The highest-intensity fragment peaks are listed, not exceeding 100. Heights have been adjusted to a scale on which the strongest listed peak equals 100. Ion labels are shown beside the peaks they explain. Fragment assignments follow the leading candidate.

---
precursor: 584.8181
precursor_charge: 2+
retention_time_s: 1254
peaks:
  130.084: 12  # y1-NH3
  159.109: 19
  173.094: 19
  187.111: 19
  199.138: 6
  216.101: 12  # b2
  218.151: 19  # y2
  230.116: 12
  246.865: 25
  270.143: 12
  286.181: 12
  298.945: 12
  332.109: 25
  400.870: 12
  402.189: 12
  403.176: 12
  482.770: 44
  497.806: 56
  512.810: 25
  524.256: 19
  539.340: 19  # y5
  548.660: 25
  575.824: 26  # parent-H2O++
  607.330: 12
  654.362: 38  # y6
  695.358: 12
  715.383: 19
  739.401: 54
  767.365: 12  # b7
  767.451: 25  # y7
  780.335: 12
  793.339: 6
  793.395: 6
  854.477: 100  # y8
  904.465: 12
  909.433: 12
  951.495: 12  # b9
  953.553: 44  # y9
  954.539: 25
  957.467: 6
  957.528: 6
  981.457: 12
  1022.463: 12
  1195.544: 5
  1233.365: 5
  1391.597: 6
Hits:
  NTVSLDHAIAK (confident)
Modified residues: none
Molecular formula: C50H85N15O17
Matched intensity: 35%
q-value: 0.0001
Species: Actinidia chinensis
Stretches of unproven order: N1-T2, A8-I9, A10-K11

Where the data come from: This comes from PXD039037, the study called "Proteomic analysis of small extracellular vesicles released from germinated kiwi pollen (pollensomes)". Origin (species): Actinidia chinensis. Extracellular vesicles (pollensomes) were isolated from the medium of kiwi pollen germinated in vitro and profiled by proteomics. The aim was to characterise the vesicle proteome and its markers such as ALIX homolog. Proteins were cut into peptides with trypsin. Recorded on TripleTOF 6600.